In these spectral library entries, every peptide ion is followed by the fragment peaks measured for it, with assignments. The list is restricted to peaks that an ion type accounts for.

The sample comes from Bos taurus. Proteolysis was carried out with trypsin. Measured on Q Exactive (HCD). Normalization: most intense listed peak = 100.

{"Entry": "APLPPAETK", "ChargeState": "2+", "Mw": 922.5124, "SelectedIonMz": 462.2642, "mz": [642.348, 147.113, 169.098, 248.160, 141.102, 448.238, 321.676, 545.297], "abundance": [100.0, 67.8, 36.0, 35.3, 20.8, 19.9, 19.5, 15.9], "label": ["y6", "y1", "b2", "y2", "a2", "y4", "y6 2+", "y5"]}
Probability correct: 99%

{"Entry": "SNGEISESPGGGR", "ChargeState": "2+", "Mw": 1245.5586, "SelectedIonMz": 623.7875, "mz": [746.348, 859.430, 530.271, 443.236, 202.082, 388.146, 175.119, 659.313, 1045.489, 371.118, 259.104], "abundance": [100.0, 56.8, 50.8, 30.4, 24.0, 23.4, 23.1, 18.9, 18.5, 15.4, 11.4], "label": ["y8", "y9", "y6", "y5", "b2", "b4", "y1", "y7", "y11", "b4-NH3", "b3"]}
Probability correct: 99%

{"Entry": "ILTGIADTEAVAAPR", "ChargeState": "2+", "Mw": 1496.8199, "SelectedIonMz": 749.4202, "mz": [1000.509, 929.472, 1271.663, 199.181, 215.139, 1170.621, 272.164, 227.176, 385.245, 242.151, 414.249, 814.447, 343.205, 175.119, 367.235, 584.353, 713.399, 1113.591], "abundance": [100.0, 42.9, 36.1, 32.8, 31.2, 28.8, 23.9, 22.0, 20.4, 19.8, 19.1, 19.0, 16.1, 12.6, 11.2, 10.9, 9.9, 9.2], "label": ["y10", "y9", "y13", "a2", "internal LT", "y12", "internal LTG", "b2", "b4", "internal GIA", "y4", "y8", "y3", "y1", "b4-H2O", "y6", "y7", "y11"]}
Probability correct: 99%